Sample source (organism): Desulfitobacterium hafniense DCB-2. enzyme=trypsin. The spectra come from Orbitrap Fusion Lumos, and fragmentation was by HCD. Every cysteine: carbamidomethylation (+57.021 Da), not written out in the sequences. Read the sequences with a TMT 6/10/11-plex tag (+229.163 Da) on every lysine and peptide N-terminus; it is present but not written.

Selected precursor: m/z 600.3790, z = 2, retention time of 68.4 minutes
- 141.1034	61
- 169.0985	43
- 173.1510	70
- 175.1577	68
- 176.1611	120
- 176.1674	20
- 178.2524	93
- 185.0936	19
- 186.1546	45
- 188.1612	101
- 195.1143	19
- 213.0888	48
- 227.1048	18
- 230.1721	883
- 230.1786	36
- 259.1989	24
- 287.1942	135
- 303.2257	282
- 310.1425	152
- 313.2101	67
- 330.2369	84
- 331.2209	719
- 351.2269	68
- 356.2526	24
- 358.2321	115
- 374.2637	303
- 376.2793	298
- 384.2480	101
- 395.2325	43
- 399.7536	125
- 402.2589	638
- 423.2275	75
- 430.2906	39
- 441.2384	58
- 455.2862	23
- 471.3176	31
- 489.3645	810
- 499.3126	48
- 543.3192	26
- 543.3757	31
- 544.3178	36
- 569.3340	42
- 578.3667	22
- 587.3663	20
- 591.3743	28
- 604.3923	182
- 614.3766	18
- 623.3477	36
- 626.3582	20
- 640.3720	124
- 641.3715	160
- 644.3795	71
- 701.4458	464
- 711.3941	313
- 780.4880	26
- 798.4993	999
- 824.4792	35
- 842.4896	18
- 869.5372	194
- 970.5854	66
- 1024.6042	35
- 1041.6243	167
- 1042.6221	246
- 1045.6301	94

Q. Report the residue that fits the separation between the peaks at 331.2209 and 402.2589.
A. The gap amounts to 71.0380; the matching residue is alanine (A) at residue mass 71.0371.

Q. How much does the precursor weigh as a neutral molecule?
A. M = (m/z − 1.00728) × 2 = 1198.743 Da.

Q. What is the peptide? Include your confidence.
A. TAPPDLK
Certainty: almost certain

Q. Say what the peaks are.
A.
AP-CO internal	141.10
AP internal	169.10
PD-CO internal	185.09
PP internal	195.11
PD internal	213.09
tag ion	230.17
a1	303.23
PPD internal	310.14
b1	331.22
y4^2+	351.23
a2	374.26
y1	376.28
b2-H2O	384.25
y5^2+	399.75
b2	402.26
PPDL internal	423.23
a3	471.32
y2	489.36
b3	499.31
y3-NH3	587.37
prec-H2O^2+	591.37
y3	604.39
y4	701.45
b5	711.39
y5-H2O	780.49
y5	798.50
b6	824.48
y6	869.54

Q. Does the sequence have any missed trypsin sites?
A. No missed sites.

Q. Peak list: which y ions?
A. y1, y2, y3, y4, y5 and y6.

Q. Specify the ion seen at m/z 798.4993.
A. The peak at m/z 798.4993 belongs to y5, i.e. the last 5 residues (PPDLK), charge 1+.